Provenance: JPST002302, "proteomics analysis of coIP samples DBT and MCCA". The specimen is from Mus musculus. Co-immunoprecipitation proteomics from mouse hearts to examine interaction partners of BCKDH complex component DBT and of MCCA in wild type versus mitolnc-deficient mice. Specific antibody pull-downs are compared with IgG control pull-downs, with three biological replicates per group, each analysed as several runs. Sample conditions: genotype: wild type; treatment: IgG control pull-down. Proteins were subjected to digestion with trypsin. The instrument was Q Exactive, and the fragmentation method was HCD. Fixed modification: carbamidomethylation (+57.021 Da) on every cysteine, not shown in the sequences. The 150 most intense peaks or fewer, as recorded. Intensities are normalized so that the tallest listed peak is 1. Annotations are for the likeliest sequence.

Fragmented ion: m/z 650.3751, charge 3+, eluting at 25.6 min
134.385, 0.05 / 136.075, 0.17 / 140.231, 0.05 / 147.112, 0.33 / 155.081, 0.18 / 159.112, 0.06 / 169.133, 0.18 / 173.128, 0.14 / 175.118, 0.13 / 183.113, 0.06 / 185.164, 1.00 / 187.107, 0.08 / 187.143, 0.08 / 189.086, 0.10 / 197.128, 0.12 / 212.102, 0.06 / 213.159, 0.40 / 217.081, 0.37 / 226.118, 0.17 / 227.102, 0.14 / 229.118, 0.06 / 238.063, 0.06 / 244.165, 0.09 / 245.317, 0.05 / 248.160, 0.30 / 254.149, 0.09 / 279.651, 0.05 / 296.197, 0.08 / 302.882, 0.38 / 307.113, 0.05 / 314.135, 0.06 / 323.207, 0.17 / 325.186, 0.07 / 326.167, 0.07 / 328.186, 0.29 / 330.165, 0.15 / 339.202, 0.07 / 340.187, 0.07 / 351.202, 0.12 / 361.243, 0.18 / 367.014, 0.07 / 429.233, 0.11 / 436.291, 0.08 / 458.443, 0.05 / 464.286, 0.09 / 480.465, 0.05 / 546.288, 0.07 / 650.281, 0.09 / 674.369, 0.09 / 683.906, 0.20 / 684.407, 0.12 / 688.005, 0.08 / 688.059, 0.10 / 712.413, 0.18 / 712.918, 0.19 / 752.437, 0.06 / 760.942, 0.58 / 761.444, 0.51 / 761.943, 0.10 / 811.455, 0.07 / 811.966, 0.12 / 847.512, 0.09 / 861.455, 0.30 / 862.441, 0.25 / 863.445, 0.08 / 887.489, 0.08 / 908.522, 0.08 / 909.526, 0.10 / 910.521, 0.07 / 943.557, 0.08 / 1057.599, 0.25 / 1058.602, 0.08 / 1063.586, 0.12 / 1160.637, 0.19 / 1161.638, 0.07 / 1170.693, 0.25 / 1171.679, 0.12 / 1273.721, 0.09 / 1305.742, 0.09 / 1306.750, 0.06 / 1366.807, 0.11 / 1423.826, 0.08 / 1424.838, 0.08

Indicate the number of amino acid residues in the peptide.
18 residues long.

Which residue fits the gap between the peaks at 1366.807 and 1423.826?
The gap comes to 57.019. The residue that fits is glycine (G), residue mass 57.021.

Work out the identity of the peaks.
147.11 (y1), 155.08 (internal PG), 169.13 (internal PV-CO), 185.16 (a2), 189.09 (internal DT-CO), 197.13 (internal PV), 213.16 (b2), 217.08 (internal DT), 229.12 (internal LD), 248.16 (y2), 254.15 (internal GPV), 314.14 (internal DTP), 328.19 (b3), 330.17 (internal LDT), 351.20 (internal PGPV), 361.24 (y3), 429.23 (b4), 464.29 (internal PGPVL), 674.37 (y6), 683.91 (y12^2), 684.41 (y12^2 iso1), 712.41 (y13^2), 712.92 (y13^2 iso1), 760.94 (y14^2), 761.44 (y14^2 iso1), 761.94 (y14^2 iso2), 943.56 (y8), 1057.60 (y9), 1058.60 (y9 iso1), 1366.81 (y12), 1423.83 (y13), 1424.84 (y13 iso1)

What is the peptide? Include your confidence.
* VLDTPGPVLNLRPTDITK (prob. 99%)

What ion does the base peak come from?
At m/z 185.164 the ion is a2, which denotes the first 2 residues (VL), charge 1+, minus CO.

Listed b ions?
b2, b3 and b4.